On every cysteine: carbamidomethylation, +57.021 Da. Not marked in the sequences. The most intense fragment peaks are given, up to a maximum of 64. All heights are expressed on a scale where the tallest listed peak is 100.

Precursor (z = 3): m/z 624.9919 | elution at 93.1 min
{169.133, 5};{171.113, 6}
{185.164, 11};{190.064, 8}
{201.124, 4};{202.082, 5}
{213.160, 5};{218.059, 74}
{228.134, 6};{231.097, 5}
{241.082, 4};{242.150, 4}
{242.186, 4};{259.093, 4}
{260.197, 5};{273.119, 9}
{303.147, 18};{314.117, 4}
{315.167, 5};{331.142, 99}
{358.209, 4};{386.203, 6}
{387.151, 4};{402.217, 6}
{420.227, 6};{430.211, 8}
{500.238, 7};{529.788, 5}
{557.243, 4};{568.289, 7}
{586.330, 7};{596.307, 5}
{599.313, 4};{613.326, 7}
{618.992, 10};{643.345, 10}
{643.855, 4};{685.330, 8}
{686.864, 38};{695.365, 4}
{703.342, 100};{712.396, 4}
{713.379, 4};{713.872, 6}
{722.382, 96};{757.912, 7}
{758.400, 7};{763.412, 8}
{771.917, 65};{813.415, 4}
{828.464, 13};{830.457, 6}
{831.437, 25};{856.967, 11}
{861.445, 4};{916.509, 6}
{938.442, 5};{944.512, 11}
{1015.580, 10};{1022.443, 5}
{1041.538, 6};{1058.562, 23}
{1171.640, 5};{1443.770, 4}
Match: CGLVASNLNLKPGECLK - 99%
PTMs: only the fixed ones | Chemical formula: C79H137N23O25S2 | Theoretical neutral mass: 1871.9597 Da | Bond coverage: 13 of 16 | Protein match: Galectin-1 (LGALS1, P48538) | Residues: 3-19 | Organism: Cricetulus griseus | Peptide ends: one end was not made by the enzyme
What each peak is:
- 260.197: y2
- 420.227: y3
- 703.342: y6
- 831.437: y7
- 944.512: y8
- 1058.562: y9
- 529.788: y9²⁺
- 1171.640: y10
- 586.330: y10²⁺
- 643.345: y11²⁺
- 686.864: y12²⁺
- 1443.770: y13
- 722.382: y13²⁺
- 771.917: y14²⁺
- 828.464: y15²⁺
- 856.967: y16²⁺
- 218.059: b2
- 331.142: b3
- 430.211: b4
- 242.186: y2-H2O
- 402.217: y3-H2O
- 685.330: y6-H2O
- 1041.538: y9-NH3
- 713.379: y13-H2O²⁺
- 713.872: y13-NH3²⁺
- 763.412: y14-NH3²⁺
- 190.064: a2
- 303.147: a3
- 618.992: precursor-H2O³⁺
- 171.113: internal GL
- 185.164: internal LV-CO
- 202.082: internal SN
- 213.160: internal LV
- 228.134: internal NL
- 273.119: internal ASN
- 315.167: internal SNL
- 386.203: internal ASNL

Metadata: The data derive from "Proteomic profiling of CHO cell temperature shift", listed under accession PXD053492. Origin (species): Cricetulus griseus. Recorded for this sample: strain: CHO-K1 (monoclonal antibody producing); material: cells; medium: SFM-II; treatment: temperature shift to 31 °C. The sample was digested using trypsin. The spectra come from Orbitrap Eclipse, and fragmentation was by HCD.